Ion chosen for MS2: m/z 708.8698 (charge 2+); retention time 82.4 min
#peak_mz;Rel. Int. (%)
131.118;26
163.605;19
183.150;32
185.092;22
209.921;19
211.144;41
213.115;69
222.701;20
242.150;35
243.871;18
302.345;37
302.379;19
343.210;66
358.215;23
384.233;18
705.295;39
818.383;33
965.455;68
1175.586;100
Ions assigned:
ion	m/z
int PL-CO	183.150
int PL	211.144
b2	242.150
y3	343.210
int PLF	358.215
y6	705.295
y7	818.383
y8	965.455
y10	1175.586
Putative peptide: IQPLFISC(+57.02)DPAR
Reliability: highly likely, 90%
Next best: none close
Chemical formula: C63H101N17O18S
Calculated mass: 1415.7231 Da
Matched intensity: 62%
Bonds covered: 5 of 11
Source protein: Protein SCO2, mitochondrial (SCO2, P38072)
Location: 180-191
Taxon: Saccharomyces cerevisiae
Measured neutral mass: 1415.725 Da
Order not fixed by the main ion series: I1-Q2, P3-L4, S7-D9, P10-R12

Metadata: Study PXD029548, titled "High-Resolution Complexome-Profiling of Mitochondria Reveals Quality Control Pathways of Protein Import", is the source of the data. The sample originates from Saccharomyces cerevisiae. Sample conditions: material: isolated mitochondria; extract: digitonin-solubilised protein complexes, blue native gel slice; fraction: gel slice 113. The protein sample was treated with trypsin for digestion. MS instrument: Orbitrap Exploris 480.